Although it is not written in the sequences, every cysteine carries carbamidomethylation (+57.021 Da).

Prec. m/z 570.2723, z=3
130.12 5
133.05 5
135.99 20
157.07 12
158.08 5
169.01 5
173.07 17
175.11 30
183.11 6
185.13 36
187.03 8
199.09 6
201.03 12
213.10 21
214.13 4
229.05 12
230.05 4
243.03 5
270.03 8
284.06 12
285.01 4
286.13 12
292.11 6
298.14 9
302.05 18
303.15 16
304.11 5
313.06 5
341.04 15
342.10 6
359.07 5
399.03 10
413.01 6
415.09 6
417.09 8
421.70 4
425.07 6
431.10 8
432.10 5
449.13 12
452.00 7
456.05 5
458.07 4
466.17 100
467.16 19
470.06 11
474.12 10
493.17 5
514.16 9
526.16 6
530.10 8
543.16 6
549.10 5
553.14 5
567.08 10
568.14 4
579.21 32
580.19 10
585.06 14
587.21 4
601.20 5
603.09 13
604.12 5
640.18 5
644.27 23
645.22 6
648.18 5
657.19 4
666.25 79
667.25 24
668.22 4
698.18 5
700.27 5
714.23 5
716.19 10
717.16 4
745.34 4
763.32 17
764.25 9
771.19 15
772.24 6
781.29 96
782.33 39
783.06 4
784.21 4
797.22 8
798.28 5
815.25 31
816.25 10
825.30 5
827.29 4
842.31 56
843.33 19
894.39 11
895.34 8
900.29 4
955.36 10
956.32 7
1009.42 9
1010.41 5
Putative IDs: {"VLEGDGEDLDSLYQR": 0.99}
Precursor error: -0.1 ppm
Share of listed intensity explained: 53%
Species: Trichodesmium erythraeum
Residues the ladder does not order: V1-L2, E3-D5, G6-E7
Assignments:
Y immonium	135.99
y1-H2O	157.07
y1	175.11
a2	185.13
b2	213.10
y2-NH3 or b6++	286.13
y2	303.15
b4 or b8-H2O++	399.03
y3-NH3	449.13
y3	466.17
y3 iso1	467.16
b5	514.16
y4	579.21
y4 iso1	580.19
y5	666.25
y5 iso1	667.25
b7	700.27
y6-H2O	763.32
y6	781.29
y6 iso1	782.33
b8	815.25
b8 iso1	816.25
y7	894.39
y8	1009.42
y8 iso1	1010.41

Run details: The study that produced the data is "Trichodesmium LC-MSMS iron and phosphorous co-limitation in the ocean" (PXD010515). The specimen is from Trichodesmium erythraeum IMS101. Proteolysis was carried out with trypsin. Spectra were acquired on Orbitrap Fusion. Fragment tolerance: 0.5 m/z.